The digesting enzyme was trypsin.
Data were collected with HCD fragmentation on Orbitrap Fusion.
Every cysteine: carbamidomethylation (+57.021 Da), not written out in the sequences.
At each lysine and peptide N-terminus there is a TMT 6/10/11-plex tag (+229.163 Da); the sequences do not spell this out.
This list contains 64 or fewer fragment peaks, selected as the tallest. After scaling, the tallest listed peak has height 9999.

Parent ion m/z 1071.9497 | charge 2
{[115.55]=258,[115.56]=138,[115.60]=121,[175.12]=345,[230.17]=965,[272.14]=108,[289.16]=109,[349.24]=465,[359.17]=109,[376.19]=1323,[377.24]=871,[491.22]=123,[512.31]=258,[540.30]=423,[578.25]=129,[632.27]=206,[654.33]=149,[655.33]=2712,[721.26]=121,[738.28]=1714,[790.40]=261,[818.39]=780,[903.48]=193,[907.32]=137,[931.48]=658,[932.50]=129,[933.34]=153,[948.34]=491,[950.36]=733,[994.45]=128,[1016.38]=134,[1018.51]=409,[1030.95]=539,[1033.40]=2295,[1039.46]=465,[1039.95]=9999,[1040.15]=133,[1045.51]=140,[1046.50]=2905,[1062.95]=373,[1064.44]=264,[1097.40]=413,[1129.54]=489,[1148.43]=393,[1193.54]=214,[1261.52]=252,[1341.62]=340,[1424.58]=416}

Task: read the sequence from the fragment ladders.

The uncharged mass of the precursor at m/z 1071.9497 (2+) is 2141.885 Da.

From a start of water plus a proton (19.018), the y ions read from the C-terminal end:
y1 175.12: +156.10 = R
y2 289.16: +114.04 = N
y3 376.19: +87.03 = S
y4 491.22: +115.03 = D
y5 578.25: +87.03 = S
y6 738.28: +160.03 = C(+57.02)
y8 950.36: +212.08 = a mass that would fit D + P
y9 1097.40: +147.04 = M(+15.99)
MH+ exceeds the last y ion by 1045.49, corresponding to a gap, not read here

b ladder (N-terminus first), start = proton (1.007):
b1 377.24: +376.23 = F with the terminal +229.16
b2 540.30: +163.06 = Y
b3 655.33: +115.03 = D
b4 818.39: +163.06 = Y
b5 931.48: +113.09 = L/I
b6 1046.50: +115.02 = D
b7 1193.54: +147.04 = M(+15.99)

That gives FYDYLDM(ox){212.08}CSDSNR; these steps do not settle the rest. I and L are not distinguished.

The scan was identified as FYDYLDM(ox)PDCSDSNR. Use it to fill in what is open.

The gap of 212.08 is PD, calculated 212.080.
The whole peptide comes to 2141.887 Da, against 2141.885 measured.

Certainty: confident, 99%
Assignments: y1 175.12, y2 289.16, y3 376.19, y4 491.22, y5 578.25, y6 738.28, y8 950.36, y9 1097.40, b1 377.24, b2 540.30, b3 655.33, b4 818.39, b5 931.48, b6 1046.50, b7 1193.54, y2-NH3 272.14, y3-NH3 359.17, y6-NH3 721.26, y8-NH3 933.34, y9-CH4SO 1033.40, y10-CH4SO 1148.43, y11-CH4SO 1261.52, y12-CH4SO 1424.58, b7-CH4SO 1129.54, b9-CH4SO 1341.62, a1 349.24, a2 512.31, a4 790.40, a5 903.48, a6 1018.51, prec-CH4SO(2+) 1039.95, prec-H2O(2+) 1062.95, whole tag 230.17